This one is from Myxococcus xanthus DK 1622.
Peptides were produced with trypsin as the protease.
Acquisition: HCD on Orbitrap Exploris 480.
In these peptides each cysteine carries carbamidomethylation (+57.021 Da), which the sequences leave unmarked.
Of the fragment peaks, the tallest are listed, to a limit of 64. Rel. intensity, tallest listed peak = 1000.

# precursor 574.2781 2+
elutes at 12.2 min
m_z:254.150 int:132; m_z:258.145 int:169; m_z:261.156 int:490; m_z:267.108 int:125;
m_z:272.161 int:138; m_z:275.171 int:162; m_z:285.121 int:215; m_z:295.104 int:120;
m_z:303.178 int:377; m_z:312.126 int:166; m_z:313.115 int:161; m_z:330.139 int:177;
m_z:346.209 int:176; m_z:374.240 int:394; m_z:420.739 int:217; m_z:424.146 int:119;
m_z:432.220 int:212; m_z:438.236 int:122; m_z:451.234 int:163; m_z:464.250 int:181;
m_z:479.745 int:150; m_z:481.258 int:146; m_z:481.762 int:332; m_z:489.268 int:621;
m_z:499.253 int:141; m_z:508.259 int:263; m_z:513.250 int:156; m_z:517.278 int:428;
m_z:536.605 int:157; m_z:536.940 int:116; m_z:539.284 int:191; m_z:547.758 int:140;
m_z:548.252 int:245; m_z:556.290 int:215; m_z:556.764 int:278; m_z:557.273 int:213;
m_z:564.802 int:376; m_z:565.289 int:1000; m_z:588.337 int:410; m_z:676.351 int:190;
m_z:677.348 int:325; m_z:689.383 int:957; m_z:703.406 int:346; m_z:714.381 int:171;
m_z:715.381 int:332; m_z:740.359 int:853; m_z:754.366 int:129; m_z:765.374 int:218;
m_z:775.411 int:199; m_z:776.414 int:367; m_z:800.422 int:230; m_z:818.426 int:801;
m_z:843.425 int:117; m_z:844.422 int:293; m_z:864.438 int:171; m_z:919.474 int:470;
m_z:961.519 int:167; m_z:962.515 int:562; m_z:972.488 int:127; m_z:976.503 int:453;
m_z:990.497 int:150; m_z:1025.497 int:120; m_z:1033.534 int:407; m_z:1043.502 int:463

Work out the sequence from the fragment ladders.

In neutral form, the 2+ precursor at m/z 574.2781 has a mass of 1146.542 Da.

y series, C-terminal end first, starting from the mass of water plus a proton (19.018):
y2 261.156: +242.138 = perhaps E + L/I, or K + N (order unknown)
y3 374.240: +113.084 = L/I
y4 489.268: +115.028 = D
y5 588.337: +99.069 = V
y6 689.383: +101.046 = T
y7 818.426: +129.043 = E
y8 919.474: +101.048 = T
y9 976.503: +57.029 = G
From the final y ion to the whole peptide (MH+): 171.05 = perhaps G + N (order unknown)

From these steps alone: [gap 171.05]GTETVDL[gap 242.138]. I and L are not distinguished.

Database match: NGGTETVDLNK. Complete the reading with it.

171.05: NG, 171.064 by calculation
242.138: NK, 242.138 by calculation
The whole peptide comes to 1146.552 Da, against 1146.542 measured.

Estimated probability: 90%
Labelled peaks: {"y2+": 261.156, "y3+": 374.240, "y4+": 489.268, "y5+": 588.337, "y6+": 689.383, "y7+": 818.426, "y8+": 919.474, "y9+": 976.503, "b4+": 330.139, "y7-H2O+": 800.422, "y8-H2O++": 451.234, "y9-H2O++": 479.745, "y10-H2O++": 508.259, "b4-NH3+": 313.115}